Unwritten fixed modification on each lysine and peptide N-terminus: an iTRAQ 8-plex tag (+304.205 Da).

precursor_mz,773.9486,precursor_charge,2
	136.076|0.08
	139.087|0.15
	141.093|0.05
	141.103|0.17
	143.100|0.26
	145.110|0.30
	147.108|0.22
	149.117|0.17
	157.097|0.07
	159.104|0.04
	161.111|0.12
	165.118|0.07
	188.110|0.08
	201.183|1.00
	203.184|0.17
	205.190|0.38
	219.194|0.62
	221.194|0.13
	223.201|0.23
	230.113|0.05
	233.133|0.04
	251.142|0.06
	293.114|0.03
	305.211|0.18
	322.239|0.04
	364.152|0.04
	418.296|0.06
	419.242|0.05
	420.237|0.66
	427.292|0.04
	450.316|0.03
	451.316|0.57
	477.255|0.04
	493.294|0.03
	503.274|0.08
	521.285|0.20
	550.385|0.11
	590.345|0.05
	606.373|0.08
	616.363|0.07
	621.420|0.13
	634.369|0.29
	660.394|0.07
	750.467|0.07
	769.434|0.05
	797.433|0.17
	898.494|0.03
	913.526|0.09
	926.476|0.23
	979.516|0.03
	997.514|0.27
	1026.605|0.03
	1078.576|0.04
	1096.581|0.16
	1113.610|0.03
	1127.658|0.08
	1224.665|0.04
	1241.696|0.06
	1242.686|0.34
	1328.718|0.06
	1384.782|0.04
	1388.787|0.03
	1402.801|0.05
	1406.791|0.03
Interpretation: DTLYEAVK [0.99]
Chemical formula: C56[13C]14H115N15[15N]2O21
Theoretical neutral mass: 1545.8864 Da
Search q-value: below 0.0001
Source protein: Ribosomal protein (A0A3Q1EMF9)
Protein positions: 7-14
Organism: Acanthochromis polyacanthus
Measured neutral mass: 1545.883 Da
Peak identities: [(451.316, "y_1"), (550.385, "y_2"), (621.420, "y_3"), (750.467, "y_4"), (913.526, "y_5"), (1026.605, "y_6"), (1127.658, "y_7"), (420.237, "b_1"), (521.285, "b_2"), (634.369, "b_3"), (797.433, "b_4"), (926.476, "b_5"), (997.514, "b_6"), (1096.581, "b_7"), (503.274, "b_2-H2O"), (616.363, "b_3-H2O"), (1078.576, "b_7-H2O"), (493.294, "a_2"), (606.373, "a_3"), (769.434, "a_4"), (364.152, "YEA internal"), (136.076, "Imm-Y"), (305.211, "tag ion")]

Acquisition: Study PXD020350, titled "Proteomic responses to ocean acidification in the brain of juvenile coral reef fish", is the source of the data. The sample analysed here came from Acanthochromis polyacanthus. The study examines how elevated CO2 (short-term, long-term developmental and inter-generational exposure) affects the brain proteome of 5-week-old juvenile spiny damselfish whose parents were either behaviourally sensitive or tolerant to elevated CO2. Pools of three brains per treatment and parental phenotype were labelled with iTRAQ 8-plex, giving two experiments (two family lines) each mixing four CO2 treatments for two parental phenotypes. The sample: material: whole brain; time: juvenile, 5 weeks old; extract: protein, tryptic peptides, SCX fractionated; mixed channels: control and elevated CO2 (short-term, long-term, inter-generational) for sensitive and tolerant parental phenotypes. The protease used was trypsin. MS instrument: Q Exactive HF.